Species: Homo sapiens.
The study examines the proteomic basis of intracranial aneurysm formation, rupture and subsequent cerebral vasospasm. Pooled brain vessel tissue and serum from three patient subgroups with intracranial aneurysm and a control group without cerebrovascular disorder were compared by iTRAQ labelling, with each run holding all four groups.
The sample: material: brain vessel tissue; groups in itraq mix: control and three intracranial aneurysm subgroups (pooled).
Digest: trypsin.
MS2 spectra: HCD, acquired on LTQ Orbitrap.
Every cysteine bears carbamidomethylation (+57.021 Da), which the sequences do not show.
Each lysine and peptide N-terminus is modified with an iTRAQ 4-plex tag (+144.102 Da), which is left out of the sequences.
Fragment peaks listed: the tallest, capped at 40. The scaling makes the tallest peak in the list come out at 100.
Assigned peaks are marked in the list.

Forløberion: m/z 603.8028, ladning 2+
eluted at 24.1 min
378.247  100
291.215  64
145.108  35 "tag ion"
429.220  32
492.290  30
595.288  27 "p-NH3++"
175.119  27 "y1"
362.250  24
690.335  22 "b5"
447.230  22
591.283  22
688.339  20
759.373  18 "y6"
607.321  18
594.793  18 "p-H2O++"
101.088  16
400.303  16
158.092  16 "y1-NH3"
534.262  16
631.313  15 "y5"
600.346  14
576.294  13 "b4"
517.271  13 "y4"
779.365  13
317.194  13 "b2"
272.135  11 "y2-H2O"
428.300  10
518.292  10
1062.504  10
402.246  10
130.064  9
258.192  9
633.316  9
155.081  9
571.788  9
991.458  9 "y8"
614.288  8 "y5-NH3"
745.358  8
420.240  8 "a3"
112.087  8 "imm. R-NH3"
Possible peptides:
  ATMQNLNDR (almost certain, 99%)
Theoretical neutral mass: 1205.5945 Da; Mass error: -2.8 ppm; Cleavages seen: 6 of 8; Measured neutral mass: 1205.591 Da; Residues the ladder does not order: L6-D8